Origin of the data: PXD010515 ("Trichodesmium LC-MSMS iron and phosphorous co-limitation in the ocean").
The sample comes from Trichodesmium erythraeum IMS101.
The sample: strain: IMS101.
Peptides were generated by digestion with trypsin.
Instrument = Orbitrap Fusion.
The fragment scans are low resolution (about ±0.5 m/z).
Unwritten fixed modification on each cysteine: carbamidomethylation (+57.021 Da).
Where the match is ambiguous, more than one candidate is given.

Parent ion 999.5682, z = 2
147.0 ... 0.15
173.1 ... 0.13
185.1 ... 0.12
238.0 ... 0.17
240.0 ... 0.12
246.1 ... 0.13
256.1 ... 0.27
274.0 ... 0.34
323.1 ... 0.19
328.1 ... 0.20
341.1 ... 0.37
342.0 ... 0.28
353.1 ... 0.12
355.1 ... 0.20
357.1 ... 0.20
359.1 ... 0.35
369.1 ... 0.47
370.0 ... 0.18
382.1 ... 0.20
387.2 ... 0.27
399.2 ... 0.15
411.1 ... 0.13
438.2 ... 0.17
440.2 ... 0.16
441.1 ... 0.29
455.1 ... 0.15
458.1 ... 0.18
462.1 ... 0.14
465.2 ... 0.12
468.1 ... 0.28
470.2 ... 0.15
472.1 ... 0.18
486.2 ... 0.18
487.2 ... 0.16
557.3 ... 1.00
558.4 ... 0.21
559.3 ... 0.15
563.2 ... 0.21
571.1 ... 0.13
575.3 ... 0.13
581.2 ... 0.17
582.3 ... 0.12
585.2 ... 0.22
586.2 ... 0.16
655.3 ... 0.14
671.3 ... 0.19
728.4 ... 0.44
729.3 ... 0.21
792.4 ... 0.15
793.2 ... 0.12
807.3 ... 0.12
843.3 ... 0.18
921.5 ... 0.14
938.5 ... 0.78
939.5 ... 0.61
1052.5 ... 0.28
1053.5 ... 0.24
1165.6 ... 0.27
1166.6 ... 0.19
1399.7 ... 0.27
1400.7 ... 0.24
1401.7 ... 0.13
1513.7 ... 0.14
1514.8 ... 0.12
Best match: EGSIVISFLNPLGNPTIVK, probability 0.99
Molecular formula: C92H152N22O27
Mass error: +1.1 ppm
Intensity explained: 53%
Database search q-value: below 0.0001
Explained peaks:
557.3	y5
938.5	y9
369.1	b4-18
728.4	y7
341.1	y3-18
359.1	y3
274.0	b3
468.1	b5-18
1052.5	y10
1165.6	y11
1399.7	y13
256.1	b3-18
387.2	b4
1400.7	y13 isotope
1053.5	y10 isotope
729.3	y7 isotope
558.4	y5 isotope
671.3	y6
1166.6	y11 isotope
458.1	a5
486.2	b5
581.2	b6-18
147.0	y1
921.5	y9-17
246.1	y2 or a3